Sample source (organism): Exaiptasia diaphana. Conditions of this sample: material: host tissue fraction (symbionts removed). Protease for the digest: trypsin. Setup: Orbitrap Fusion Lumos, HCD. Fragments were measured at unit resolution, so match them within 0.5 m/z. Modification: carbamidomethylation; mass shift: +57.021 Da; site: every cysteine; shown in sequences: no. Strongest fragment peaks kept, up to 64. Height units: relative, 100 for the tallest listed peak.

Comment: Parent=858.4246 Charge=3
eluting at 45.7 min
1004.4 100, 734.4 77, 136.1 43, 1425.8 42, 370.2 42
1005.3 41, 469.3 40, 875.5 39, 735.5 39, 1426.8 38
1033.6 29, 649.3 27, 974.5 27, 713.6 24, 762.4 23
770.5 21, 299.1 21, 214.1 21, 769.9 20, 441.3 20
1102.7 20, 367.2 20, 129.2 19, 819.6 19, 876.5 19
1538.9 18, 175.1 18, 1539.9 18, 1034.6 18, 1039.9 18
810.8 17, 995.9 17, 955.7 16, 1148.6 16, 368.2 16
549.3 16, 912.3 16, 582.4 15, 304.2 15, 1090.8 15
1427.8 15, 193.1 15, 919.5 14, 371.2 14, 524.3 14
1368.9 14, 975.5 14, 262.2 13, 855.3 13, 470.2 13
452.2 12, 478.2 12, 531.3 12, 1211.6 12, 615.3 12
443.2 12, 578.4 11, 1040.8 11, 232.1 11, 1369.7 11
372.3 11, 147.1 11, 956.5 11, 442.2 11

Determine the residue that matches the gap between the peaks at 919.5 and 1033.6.
Difference 114.1, in line with asparagine (N) (residue mass 114.0).

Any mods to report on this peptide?
No, there is none to report.

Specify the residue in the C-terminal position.
That is arginine (R).

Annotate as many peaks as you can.
- 262.2: y2 +SR
- 524.3: y4 +YV
- 734.4: y6 +PL
- 919.5: y8 +GK
- 1033.6: y9 +N
- 1368.9: y12 +GYD
- 1538.9: y14 +IG
- 769.9: y14++
- 819.6: y15++ +V
- 855.3: y16++ +A
- 912.3: y17++ +N
- 955.7: y18++ +S
- 1004.4: y19++ +P
- 1039.9: y20++ +A
- 232.1: b3 +SSG
- 214.1: b3-H2O
- 478.2: b5-H2O
- 549.3: b6-H2O
- 147.1: a2
- 175.1: y1 or b2
- 713.6: y13++ or b15++
- 1148.6: y10 or b12
- 1425.8: y13 or b15
- 136.1: imm Y
- 735.5: y6 M+1
- 1034.6: y9 M+1
- 1369.7: y12 M+1
- 1539.9: y14 M+1

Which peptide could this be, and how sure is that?
SSGYTAPSNAVIGGYDNGKPLYVSR
Probability correct: 99%

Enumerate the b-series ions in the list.
b3.

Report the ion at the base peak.
At m/z 1004.4 the ion is y19++, which denotes the last 19 residues (PSNAVIGGYDNGKPLYVSR), charge 2+.

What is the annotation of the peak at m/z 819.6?
Ion y15++ is the peak at m/z 819.6: the last 15 residues (VIGGYDNGKPLYVSR), charge 2+.